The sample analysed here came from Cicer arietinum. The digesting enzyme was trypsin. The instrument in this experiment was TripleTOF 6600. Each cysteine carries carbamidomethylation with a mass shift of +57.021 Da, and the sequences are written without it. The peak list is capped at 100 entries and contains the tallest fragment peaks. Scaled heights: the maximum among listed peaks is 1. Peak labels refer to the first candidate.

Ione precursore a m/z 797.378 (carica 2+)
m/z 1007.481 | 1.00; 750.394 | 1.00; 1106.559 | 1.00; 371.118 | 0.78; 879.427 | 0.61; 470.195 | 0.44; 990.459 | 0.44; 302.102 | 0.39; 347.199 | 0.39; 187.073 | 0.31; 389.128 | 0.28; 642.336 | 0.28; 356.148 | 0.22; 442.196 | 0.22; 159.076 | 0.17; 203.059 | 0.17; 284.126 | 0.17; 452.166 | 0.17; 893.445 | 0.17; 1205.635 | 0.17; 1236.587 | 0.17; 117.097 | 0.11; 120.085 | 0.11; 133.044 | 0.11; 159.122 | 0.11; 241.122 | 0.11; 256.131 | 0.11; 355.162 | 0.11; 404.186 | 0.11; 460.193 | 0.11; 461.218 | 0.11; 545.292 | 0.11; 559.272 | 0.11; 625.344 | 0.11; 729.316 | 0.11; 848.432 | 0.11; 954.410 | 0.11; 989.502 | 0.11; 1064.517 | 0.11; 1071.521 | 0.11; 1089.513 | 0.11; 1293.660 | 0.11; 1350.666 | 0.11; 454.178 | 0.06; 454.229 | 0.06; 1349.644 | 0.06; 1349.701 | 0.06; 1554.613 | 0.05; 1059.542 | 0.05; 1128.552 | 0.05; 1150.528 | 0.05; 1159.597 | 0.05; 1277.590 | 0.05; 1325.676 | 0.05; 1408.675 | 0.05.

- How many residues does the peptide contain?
  15 residues long.

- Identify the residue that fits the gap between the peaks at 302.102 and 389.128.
  The gap is 87.026, which matches serine (S), residue mass 87.032.

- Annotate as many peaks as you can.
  {"159.076": "a2", "187.073": "b2", "302.102": "b3", "347.199": "y3", "371.118": "b4-H2O", "389.128": "b4", "470.195": "b5-H2O", "750.394": "y7", "879.427": "y8", "954.410": "b10-H2O", "990.459": "y9-NH3", "1007.481": "y9", "1089.513": "y10-NH3", "1106.559": "y10", "1205.635": "y11"}

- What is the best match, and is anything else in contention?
  - DADSVVQEGAQFATR [0.99]

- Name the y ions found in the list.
  y3, y7, y8, y9, y10 and y11.

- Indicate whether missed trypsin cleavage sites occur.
  Zero.

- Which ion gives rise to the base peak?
  That's y9 at m/z 1007.481, in other words the last 9 residues (QEGAQFATR), charge 1+.